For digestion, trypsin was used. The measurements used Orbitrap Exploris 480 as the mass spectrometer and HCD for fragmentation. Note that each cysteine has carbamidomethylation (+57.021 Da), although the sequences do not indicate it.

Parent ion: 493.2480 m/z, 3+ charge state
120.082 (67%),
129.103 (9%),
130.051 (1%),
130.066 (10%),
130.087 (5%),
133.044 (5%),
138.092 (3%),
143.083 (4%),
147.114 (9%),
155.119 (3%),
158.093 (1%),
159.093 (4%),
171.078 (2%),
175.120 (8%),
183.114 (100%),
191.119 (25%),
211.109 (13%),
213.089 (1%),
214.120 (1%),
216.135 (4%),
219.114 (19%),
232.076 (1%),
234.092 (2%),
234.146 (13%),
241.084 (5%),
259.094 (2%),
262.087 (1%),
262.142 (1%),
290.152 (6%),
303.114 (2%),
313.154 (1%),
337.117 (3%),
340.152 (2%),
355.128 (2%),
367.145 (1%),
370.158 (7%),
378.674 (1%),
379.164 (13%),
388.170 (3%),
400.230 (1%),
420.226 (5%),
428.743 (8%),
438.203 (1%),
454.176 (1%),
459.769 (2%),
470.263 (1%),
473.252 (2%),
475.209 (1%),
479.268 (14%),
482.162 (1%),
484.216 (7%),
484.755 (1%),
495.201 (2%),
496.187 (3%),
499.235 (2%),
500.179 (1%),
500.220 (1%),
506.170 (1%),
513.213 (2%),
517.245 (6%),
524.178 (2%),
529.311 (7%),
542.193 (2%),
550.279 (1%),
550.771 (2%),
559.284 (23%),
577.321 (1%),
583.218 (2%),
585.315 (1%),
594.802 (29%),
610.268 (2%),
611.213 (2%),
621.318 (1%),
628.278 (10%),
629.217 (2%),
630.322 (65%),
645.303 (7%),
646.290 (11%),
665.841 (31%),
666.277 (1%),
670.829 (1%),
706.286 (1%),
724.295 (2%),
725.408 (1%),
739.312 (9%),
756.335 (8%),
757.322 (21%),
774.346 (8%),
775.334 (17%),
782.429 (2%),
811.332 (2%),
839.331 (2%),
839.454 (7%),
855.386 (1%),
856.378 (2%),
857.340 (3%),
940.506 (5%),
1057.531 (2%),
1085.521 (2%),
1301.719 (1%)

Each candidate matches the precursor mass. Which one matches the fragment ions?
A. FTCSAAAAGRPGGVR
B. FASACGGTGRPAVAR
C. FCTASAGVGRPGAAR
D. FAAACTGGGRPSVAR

D fits best. Matches (b and y ions) = 3 for A, 4 for B, 2 for C and 11 for D.

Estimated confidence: near certain
Fragment matches:
- imm F, 120.082
- imm C(cam), 133.044
- AA internal, 143.083
- y1-NH3+, 158.093
- y1+, 175.120
- a2+, 191.119
- AAA internal, 214.120
- b2+, 219.114
- AC internal, 232.076
- CT-CO internal, 234.092
- CT internal, 262.087
- b3+, 290.152
- AAC internal, 303.114
- y8++, 400.230
- y9-NH3++, 420.226
- y9++, 428.743
- y10-H2O++, 470.263
- y10++, 479.268
- y5+, 529.311
- y11-H2O++, 550.279
- y11-NH3++, 550.771
- y11++, 559.284
- y12++, 594.802
- y13-H2O++, 621.318
- y13++, 630.322
- y14++, 665.841
- y7-NH3+, 725.408
- y8-NH3+, 782.429
- y9-NH3+, 839.454
- y10-NH3+, 940.506